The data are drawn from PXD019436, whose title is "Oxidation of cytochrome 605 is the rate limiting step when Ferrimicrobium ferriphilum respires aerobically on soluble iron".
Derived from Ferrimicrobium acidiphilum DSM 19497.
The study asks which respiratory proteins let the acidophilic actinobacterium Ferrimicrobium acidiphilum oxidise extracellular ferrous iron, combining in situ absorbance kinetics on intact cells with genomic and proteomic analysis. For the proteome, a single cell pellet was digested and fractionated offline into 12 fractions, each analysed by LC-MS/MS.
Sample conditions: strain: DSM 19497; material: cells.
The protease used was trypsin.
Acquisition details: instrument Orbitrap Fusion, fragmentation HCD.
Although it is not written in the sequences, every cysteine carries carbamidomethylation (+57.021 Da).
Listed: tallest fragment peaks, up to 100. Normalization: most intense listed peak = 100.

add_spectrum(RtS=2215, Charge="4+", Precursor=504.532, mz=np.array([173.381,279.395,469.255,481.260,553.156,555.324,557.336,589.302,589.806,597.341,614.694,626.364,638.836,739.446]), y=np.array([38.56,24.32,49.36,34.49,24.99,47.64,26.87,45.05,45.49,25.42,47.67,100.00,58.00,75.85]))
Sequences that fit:
* VRDLAALVSEHTGVGIQHL (prob. 90%)
Mods: none; Intensity explained: 63%; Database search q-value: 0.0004; From protein: NAD dependent epimerase/dehydratase family protein (FEAC_10160, A0A0D8FYD1); Location: 281-299; Protein's organism: Ferrimicrobium acidiphilum
Peak identities: y9²⁺ at 481.260; b5 at 555.324; y11²⁺ at 589.302; y11²⁺ isotope at 589.806; b6 at 626.364; y12²⁺ at 638.836; b7 at 739.446